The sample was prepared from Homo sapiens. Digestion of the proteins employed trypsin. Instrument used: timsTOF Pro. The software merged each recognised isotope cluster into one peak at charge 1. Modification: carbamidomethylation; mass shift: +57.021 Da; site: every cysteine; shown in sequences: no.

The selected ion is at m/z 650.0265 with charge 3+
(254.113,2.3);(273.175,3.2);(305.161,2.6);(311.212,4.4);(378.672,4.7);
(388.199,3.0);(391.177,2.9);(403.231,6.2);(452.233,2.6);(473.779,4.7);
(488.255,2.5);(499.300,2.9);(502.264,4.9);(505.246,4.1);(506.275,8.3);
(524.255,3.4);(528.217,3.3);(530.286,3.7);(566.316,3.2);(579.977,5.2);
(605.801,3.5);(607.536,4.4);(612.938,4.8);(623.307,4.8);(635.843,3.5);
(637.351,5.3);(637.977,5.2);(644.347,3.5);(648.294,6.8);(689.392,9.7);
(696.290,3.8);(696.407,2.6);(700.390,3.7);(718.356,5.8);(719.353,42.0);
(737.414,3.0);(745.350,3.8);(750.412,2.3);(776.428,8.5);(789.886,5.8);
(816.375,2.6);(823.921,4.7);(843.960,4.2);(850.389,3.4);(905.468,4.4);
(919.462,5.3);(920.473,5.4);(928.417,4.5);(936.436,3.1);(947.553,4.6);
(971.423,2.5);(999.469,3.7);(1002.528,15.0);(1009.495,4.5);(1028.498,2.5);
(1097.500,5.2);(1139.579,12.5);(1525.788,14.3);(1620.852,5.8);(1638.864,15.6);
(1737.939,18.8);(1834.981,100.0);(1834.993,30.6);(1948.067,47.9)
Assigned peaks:
689.392	y6
776.428	y7
905.468	y8
1002.528	y9
1139.579	y10
1525.788	y13
1638.864	y14
1737.939	y15
579.977	y15+++
1834.981	y16
696.407	b6
473.779	b8++
1620.852	y14-H2O
644.347	parent-NH3+++
1948.067	parent
Interpretation: IPVLSWIHPESQATITR
Confidence in the match: almost certain, 99%
Modifications: none | Molecular formula: C89H142N24O25 | Precursor error: -0.1 ppm | Matched intensity: 50% | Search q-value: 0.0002 | Protein: Phosphatidylinositol-3,5-bisphosphate 3-phosphatase MTMR2 (MTMR2, Q13614) | Location: 267-283